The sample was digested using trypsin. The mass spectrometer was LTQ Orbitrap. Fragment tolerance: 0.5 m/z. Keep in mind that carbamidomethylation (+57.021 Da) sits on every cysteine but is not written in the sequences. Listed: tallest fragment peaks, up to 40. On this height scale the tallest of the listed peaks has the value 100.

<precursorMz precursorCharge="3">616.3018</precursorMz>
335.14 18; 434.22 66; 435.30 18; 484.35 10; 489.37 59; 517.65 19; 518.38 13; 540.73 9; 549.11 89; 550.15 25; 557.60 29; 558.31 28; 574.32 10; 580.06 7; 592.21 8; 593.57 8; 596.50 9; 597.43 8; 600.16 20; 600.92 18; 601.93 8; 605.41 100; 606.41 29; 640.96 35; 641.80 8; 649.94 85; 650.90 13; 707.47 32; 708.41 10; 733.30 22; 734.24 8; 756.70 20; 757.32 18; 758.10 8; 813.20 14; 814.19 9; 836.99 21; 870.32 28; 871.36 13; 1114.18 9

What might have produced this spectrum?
{"AFHNTELGPFLADVCR": "99%"}

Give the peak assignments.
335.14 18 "y2"; 434.22 66 "y3"; 435.30 18 "y3+i"; 484.35 10 "b9^2"; 489.37 59 "y8^2"; 517.65 19 "y9^2"; 518.38 13 "none"; 540.73 9 "none"; 549.11 89 "y4"; 550.15 25 "y4+i"; 557.60 29 "b10^2"; 558.31 28 "none"; 574.32 10 "y10^2"; 580.06 7 "none"; 592.21 8 "none"; 593.57 8 "none"; 596.50 9 "none"; 597.43 8 "none"; 600.16 20 "none"; 600.92 18 "none"; 601.93 8 "none"; 605.41 100 "b11-H2O^2"; 606.41 29 "none"; 640.96 35 "b12-H2O^2"; 641.80 8 "none"; 649.94 85 "b12^2"; 650.90 13 "none"; 707.47 32 "b13^2"; 708.41 10 "none"; 733.30 22 "y6"; 734.24 8 "y6+i"; 756.70 20 "b14^2"; 757.32 18 "none"; 758.10 8 "none"; 813.20 14 "b7"; 814.19 9 "b7+i"; 836.99 21 "b15^2"; 870.32 28 "b8"; 871.36 13 "b8+i"; 1114.18 9 "none"

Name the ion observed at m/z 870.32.
At m/z 870.32: b8, corresponding to the first 8 residues (AFHNTELG), charge 1+.